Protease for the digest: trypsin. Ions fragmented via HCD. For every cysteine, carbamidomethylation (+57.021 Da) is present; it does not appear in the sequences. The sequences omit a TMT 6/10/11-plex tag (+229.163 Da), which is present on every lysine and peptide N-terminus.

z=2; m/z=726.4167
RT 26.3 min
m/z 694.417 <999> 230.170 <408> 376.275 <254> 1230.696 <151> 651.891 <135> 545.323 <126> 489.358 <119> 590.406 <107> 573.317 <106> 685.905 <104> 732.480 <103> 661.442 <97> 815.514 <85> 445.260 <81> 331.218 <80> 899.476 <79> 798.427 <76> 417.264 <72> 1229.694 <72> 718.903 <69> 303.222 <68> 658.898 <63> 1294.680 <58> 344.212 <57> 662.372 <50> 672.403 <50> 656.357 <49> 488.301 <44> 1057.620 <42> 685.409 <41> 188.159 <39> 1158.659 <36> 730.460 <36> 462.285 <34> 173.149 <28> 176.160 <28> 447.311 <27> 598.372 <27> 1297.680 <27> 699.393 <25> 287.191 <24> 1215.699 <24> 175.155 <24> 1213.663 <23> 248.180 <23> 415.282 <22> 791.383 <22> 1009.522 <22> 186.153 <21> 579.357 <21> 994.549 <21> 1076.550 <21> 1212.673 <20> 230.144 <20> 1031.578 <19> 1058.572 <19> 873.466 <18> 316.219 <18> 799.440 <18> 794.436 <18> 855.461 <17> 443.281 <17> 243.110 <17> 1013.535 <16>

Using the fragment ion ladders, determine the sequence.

Precursor at m/z 726.4167 and 2+, hence neutral mass 1450.819 Da.

y series read C-terminus first; origin at water plus a proton (19.018):
y1 376.275: +357.257 = K(+229.16)
y2 489.358: +113.083 = L/I
y3 590.406: +101.048 = T
y4 661.442: +71.036 = A
y5 732.480: +71.038 = A
Taking the last y ion from MH+ leaves 719.35 = an unread stretch

b ladder as read from the N-terminus, with a proton (1.007) as the base:
b1 331.218: +330.211 = T with the terminal +229.16
b2 445.260: +114.042 = N
b3 573.317: +128.057 = Q
b5 791.383: +218.066 = a gap consistent with A + M(+15.99), or M + S
b ion 1076.550: +285.167 = a gap consistent with V + W
From the last b ion up to MH+ less water: 357.27 = K(+229.16)

The complement of y 732.480 lies 147.04 from b 573.317: M(+15.99)

Sequence matched: TNQM[Oxidation]AATIK (theoretical mass 1450.822 Da). The steps do not tell L from I, so the letters chosen there are not shown by the ladders.

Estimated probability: 0.99
Fragment matches:
intact tag	230.170
a1+	303.222
b1+	331.218
y1+	376.275
a2+	417.264
b2+	445.260
y2+	489.358
a3+	545.323
b3+	573.317
y3+	590.406
b4-CH4SO+	656.357
y4+	661.442
prec-CH4SO++	694.417
y5+	732.480
b5+	791.383
b6-CH4SO+	798.427
y6-CH4SO+	815.514
b7-CH4SO+	899.476
y8-CH4SO+	1057.620
b8+	1076.550